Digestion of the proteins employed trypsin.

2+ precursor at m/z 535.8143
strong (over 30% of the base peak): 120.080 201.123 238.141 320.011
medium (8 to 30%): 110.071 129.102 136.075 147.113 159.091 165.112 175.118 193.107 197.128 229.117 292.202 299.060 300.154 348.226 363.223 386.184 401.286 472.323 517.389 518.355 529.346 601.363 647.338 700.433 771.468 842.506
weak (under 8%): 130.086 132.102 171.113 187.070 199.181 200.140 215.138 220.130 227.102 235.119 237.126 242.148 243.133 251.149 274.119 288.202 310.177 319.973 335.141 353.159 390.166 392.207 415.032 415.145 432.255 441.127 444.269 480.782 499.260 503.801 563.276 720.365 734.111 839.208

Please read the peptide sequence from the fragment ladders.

Converting the precursor at m/z 535.8143 (2+) to neutral mass gives 1069.614 Da.

y series | from C-terminus | start H2O + H+ (19.018):
y1 175.118: +156.100 = R
y2 288.202: +113.084 = L/I
y3 401.286: +113.084 = L/I
y4 472.323: +71.037 = A
y5 601.363: +129.040 = E
y6 700.433: +99.070 = V
y7 771.468: +71.035 = A
y8 842.506: +71.038 = A
Last y -> MH+ (whole peptide): 228.12 = a gap consistent with D + L/I, or E + V

Reading the b ions from the N-terminus, with a proton (1.007) as the start:
b2 229.117: +228.110 = a gap consistent with D + L/I, or E + V, or M + P
b3 300.154: +71.037 = A

So far the sequence reads <228.110>AAVEALLR, with masses in place of the unread parts. Leu and Ile weigh the same, so both are written L.

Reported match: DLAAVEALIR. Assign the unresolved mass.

DL weighs 228.111, for the gap of 228.110.
Its calculated mass is 1069.613 Da, and the precursor gives 1069.614.

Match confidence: 0.99
What each peak is: 175.118: y1 +R; 288.202: y2 +I; 401.286: y3 +L; 472.323: y4 +A; 601.363: y5 +E; 700.433: y6 +V; 771.468: y7 +A; 842.506: y8 +A; 229.117: b2 +DL; 300.154: b3 +A; 201.123: a2; 242.148: int(AAV)